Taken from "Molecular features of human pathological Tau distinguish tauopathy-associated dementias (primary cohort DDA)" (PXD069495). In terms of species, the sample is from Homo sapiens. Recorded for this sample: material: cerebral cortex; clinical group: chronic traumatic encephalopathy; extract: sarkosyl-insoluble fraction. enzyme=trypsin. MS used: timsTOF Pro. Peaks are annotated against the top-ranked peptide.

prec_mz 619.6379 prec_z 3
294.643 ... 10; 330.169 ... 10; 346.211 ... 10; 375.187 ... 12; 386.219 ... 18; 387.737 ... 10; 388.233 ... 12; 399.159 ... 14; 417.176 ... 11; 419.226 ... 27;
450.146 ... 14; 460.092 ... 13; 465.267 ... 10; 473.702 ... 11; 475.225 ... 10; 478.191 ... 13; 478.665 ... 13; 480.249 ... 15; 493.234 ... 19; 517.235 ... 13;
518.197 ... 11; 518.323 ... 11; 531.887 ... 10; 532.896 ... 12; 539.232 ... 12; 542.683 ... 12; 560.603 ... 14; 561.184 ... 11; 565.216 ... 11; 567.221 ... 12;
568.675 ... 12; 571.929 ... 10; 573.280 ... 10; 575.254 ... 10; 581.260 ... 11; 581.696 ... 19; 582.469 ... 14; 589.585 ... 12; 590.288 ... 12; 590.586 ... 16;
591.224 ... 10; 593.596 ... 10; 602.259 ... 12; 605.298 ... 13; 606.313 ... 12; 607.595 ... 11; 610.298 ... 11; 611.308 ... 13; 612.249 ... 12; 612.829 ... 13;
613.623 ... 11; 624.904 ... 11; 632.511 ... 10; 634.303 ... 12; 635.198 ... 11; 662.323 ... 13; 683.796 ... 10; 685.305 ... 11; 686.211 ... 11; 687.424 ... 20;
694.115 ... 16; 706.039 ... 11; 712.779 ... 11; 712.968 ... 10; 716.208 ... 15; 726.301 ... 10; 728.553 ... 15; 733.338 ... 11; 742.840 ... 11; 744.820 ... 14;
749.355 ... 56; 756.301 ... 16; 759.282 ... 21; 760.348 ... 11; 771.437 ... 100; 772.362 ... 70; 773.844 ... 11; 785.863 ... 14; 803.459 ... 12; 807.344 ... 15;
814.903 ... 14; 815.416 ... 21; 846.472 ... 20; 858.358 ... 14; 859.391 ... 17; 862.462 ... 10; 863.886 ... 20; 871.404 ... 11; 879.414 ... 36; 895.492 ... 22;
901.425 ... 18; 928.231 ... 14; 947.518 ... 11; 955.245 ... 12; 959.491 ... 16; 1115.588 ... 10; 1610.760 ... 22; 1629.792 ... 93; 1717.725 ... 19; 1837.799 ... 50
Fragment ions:
771.437 → y6
879.414 → y14²⁺
1610.760 → y13-H2O
386.219 → y6²⁺
814.903 → y13²⁺
613.623 → prec-H2O³⁺
685.305 → b11²⁺
1115.588 → y9
Sequence: VEFDNHC[Propionamide]AVPWDILK, probability 90%
PTMs: propionamide on C7
Molecular formula: C85H125N21O24S
Calculated mass: 1855.8927 Da
Error: -0.4 ppm
Bonds covered: 5 of 14
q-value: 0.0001